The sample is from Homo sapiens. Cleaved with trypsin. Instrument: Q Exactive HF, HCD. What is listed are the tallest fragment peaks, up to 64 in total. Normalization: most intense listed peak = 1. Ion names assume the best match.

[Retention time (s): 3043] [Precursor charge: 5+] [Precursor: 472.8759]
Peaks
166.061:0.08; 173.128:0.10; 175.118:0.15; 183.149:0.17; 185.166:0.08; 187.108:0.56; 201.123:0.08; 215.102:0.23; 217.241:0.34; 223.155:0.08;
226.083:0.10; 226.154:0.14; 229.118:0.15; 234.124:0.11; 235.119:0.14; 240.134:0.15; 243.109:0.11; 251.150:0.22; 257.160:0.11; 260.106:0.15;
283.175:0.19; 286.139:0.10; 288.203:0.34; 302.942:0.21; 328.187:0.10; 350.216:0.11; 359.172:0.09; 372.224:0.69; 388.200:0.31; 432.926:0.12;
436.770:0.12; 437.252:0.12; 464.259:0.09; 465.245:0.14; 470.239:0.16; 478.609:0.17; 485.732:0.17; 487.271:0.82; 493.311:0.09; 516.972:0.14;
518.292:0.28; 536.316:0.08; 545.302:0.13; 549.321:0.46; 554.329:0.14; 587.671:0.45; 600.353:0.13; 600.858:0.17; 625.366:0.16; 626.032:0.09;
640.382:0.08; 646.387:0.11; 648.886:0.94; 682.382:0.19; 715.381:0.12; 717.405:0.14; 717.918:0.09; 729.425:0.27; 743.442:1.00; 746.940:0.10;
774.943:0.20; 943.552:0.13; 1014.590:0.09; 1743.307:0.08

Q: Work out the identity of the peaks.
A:
175.118 → y1 +R
288.203 → y2 +I
518.292 → y4 +TE
646.387 → y5 +K
743.442 → y6 +P
372.224 → y6 2+
943.552 → y8 +TV
1014.590 → y9 +A
648.886 → y12 2+ +PGK
432.926 → y12 3+
717.405 → y13 2+ +H
478.609 → y13 3+
549.321 → y15 3+ +VL
587.671 → y16 3+ +D
625.366 → y17 3+ +I
257.160 → b2 +KQ
388.200 → b3 +M
487.271 → b4 +V
600.353 → b5 +I
715.381 → b6 +D
729.425 → b20 3+
640.382 → y12-NH3 2+
240.134 → b2-NH3
470.239 → b4-NH3
173.128 → internal-TV-CO
187.108 → internal-DV-CO
201.123 → internal-TV
215.102 → internal-DV
223.155 → internal-LH-CO
226.154 → internal-PK
229.118 → internal-ID
235.119 → internal-HP
251.150 → internal-LH
260.106 → internal-QM
283.175 → internal-PGK
328.187 → internal-VID
350.216 → internal-VLH
359.172 → internal-QMV
465.245 → internal-DVLH
554.329 → internal-PGKATV

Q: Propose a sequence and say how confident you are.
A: KQMVIDVLHPGKATVPKTEIR [high, 99%]

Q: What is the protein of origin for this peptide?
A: Small ribosomal subunit protein eS24 (RPS24, P62847), residues 21 to 41.

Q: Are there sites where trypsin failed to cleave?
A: Missed cleavage count: 3; located after K1, K12 and K17.

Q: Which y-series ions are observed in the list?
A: y1, y2, y4, y5, y6, y8, y9, y12, y13, y15, y16 and y17.